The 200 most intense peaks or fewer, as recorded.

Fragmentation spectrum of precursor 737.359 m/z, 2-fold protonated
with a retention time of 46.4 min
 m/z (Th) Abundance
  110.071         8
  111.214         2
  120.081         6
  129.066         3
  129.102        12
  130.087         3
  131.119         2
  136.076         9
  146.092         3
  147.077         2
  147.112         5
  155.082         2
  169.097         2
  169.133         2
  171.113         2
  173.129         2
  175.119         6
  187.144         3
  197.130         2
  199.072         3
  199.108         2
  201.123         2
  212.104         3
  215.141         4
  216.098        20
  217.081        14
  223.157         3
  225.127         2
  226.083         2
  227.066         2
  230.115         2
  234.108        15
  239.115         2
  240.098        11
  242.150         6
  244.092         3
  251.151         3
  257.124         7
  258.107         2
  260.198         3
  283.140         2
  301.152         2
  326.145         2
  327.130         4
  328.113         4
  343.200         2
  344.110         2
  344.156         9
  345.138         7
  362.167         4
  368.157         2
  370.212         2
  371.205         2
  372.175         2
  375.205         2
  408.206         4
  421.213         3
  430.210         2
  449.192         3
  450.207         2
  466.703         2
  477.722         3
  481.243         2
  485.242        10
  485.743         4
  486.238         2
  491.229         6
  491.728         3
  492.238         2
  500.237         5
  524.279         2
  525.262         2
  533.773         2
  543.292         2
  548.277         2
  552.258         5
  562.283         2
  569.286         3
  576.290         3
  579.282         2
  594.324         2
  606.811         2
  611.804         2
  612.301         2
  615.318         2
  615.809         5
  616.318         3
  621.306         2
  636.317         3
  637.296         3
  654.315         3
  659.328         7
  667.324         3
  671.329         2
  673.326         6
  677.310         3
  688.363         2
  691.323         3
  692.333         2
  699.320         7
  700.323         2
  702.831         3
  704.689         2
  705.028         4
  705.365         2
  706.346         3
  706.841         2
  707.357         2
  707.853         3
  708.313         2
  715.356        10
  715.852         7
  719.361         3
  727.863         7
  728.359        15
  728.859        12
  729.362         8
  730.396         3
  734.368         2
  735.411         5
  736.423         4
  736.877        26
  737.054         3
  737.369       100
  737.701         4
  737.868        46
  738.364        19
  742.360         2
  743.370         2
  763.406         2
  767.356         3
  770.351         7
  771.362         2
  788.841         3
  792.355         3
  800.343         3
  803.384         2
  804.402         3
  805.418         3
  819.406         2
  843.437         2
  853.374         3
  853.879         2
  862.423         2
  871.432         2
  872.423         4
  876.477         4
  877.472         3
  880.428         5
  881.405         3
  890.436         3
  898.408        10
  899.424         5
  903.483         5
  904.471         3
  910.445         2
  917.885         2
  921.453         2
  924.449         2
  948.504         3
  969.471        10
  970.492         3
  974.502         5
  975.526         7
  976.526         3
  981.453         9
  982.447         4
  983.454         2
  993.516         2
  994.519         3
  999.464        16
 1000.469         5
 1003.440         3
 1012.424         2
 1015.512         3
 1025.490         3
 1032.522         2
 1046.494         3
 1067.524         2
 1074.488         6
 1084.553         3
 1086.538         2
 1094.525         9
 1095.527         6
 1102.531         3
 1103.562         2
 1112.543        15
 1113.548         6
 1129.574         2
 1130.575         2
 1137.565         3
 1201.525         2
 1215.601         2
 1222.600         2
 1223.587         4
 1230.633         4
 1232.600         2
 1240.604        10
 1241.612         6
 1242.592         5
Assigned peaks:
m/z 120.081: immonium F
m/z 136.076: immonium Y
m/z 216.098: y2-H2O
m/z 217.081: y2-NH3
m/z 234.108: y2
m/z 283.140: AQT-H2O internal
m/z 301.152: AQT internal
m/z 343.200: QTL internal
m/z 344.156: y3-H2O
m/z 345.138: y3-NH3
m/z 362.167: y3
m/z 421.213: b3
m/z 491.229: b8-H2O(2+)
m/z 491.728: b8-H2O(2+) 13C
m/z 500.237: b8(2+)
m/z 552.258: b4
m/z 576.290: y5
m/z 611.804: b10-H2O(2+)
m/z 612.301: b10-NH3(2+)
m/z 699.320: b5
m/z 700.323: b5 13C
m/z 728.359: parent-H2O(2+)
m/z 728.859: parent-H2O(2+) 13C
m/z 729.362: parent-H2O(2+) 13C2
m/z 742.360: a6
m/z 770.351: b6
m/z 771.362: b6 13C
m/z 898.408: b7
m/z 981.453: b8-H2O
m/z 999.464: b8
m/z 1000.469: b8 13C
m/z 1084.553: a9
m/z 1094.525: b9-H2O
m/z 1095.527: b9-H2O 13C
m/z 1112.543: b9
m/z 1113.548: b9 13C
m/z 1222.600: b10-H2O
m/z 1223.587: b10-NH3
m/z 1240.604: b10
m/z 1241.612: b10 13C
Proposed peptides:
1. KYEMFAQTLQQS | 0.99
Mods: none; Explained intensity: 29%; From protein: Transitional endoplasmic reticulum ATPase (Vcp, Q01853); Protein positions: 754-765; Taxon: Mus musculus; Specificity: one end was not made by the enzyme

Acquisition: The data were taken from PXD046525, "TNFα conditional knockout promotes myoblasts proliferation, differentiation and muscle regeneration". Material from Mus musculus was analysed. Experimental condition: material: primary myoblasts; genotype: floxed control (Tnf flox); time: 2 days differentiation; extract: cytoplasmic protein fraction. The digestion used trypsin. The spectra come from Orbitrap Exploris 480, and fragmentation was by HCD.